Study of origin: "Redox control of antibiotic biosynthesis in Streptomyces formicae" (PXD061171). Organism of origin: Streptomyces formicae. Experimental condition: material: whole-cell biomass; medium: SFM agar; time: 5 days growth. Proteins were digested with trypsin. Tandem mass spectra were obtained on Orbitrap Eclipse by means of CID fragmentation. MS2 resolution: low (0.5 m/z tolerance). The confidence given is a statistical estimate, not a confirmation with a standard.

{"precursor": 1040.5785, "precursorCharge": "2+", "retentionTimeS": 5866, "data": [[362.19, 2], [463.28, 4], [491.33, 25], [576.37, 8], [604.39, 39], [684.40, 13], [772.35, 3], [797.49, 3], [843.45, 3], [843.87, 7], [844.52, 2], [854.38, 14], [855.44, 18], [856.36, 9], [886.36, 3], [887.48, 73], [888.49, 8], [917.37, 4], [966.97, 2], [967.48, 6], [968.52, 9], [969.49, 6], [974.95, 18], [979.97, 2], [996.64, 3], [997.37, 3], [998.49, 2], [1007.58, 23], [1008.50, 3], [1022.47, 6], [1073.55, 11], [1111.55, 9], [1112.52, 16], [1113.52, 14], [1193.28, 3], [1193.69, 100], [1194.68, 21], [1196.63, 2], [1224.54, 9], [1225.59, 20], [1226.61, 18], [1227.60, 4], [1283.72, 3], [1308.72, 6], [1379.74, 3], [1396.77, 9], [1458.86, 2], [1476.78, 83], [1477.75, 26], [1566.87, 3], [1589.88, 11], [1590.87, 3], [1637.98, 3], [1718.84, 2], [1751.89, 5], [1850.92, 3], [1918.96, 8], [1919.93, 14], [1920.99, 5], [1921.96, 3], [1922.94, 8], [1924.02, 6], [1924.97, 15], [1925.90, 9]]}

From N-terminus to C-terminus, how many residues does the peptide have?
Residues: 17.

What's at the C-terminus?
Arginine (R).

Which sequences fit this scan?
1. (+304.21)-GEIPADWPLIGLANPGR: 99%

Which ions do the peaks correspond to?
1193.69 [y11] | 1476.78 [y14] | 887.48 [b6] | 604.39 [b3] | 1477.75 [y14 M+1] | 491.33 [b2] | 1007.58 [y10] | 1194.68 [y11 M+1] | 684.40 [y7] | 1589.88 [y15] | 1073.55 [b7] | 1396.77 [b10] | 576.37 [a3] | 888.49 [b6 M+1] | 1308.72 [y12] | 1751.89 [b14] | 463.28 [a2] | 1283.72 [b9] | 1566.87 [b12] | 772.35 [b5] | 797.49 [y8] | 1590.87 [y15 M+1] | 1008.50 [y10 M+1] | 1637.98 [b13] | 1379.74 [y13] | 1458.86 [y14-H2O] | 362.19 [b1] | 1718.84 [y16]

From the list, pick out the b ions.
b1, b2, b3, b5, b6, b7, b9, b10, b12, b13 and b14.

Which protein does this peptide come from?
Putative cytochrome P450 hydroxylase (KY5_3596, A0A291QAY8), residues 68 to 84.